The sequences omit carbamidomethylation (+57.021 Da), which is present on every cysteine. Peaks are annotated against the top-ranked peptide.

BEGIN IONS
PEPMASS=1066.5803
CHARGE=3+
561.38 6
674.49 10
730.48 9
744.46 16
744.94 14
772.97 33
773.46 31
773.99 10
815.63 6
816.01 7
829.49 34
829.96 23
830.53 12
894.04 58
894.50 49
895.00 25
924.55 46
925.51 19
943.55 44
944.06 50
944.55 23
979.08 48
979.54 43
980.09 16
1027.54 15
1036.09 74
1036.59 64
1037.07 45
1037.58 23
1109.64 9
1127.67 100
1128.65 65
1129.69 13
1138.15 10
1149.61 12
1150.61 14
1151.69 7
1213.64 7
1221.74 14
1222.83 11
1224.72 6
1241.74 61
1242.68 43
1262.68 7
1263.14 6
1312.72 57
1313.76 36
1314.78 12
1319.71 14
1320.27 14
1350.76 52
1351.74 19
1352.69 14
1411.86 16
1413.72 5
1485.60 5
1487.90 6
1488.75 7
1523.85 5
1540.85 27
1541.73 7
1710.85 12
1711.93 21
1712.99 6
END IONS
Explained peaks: 561.38 = y5 | 674.49 = y6 | 773.46 = y7 | 1127.67 = y10 | 1241.74 = y11 | 1312.72 = y12 | 1411.86 = y13 | 1540.85 = y14 | 1710.85 = y16 | 1150.61 = b12 | 1221.74 = b13 | 1350.76 = b14 | 1487.90 = b15 | 744.46 = b15^2+ | 772.97 = b16^2+ | 829.49 = b17^2+ | 894.04 = b18^2+ | 943.55 = b19^2+ | 979.08 = b20^2+ | 1036.09 = b21^2+ | 1262.68 = b25^2+ | 1109.64 = y10-18 | 1224.72 = y11-17 | 1523.85 = y14-17 | 924.55 = b10 or y17^2+ | 1027.54 = b21-17^2+ or b21-18^2+ | 1128.65 = y10 iso1 | 1151.69 = b12 iso1 | 1222.83 = b13 iso1 | 1242.68 = y11 iso1 | 1313.76 = y12 iso1 | 1351.74 = b14 iso1 | 1541.73 = y14 iso1
Top hit: RGPGLVTGADIIAEHGIEVANPEQVIATLTR
ID confidence: 99%
Alternatives: -
Elemental formula: C139H233N41O45 | Mass error: -0.4 ppm | Matched intensity: 63% | Cleavages seen: 13 of 30 | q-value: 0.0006 | Neutral mass: 3196.719 Da | Order taken from the database: R1-I12, P22-Q24, A27-R31

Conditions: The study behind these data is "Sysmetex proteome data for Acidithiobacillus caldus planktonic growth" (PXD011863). The sample originates from Acidithiobacillus caldus. Conditions of this sample: material: planktonic cells. The sample was digested using trypsin. Spectra were acquired on LTQ Orbitrap Elite. Expect fragment mass errors of up to 0.5 m/z.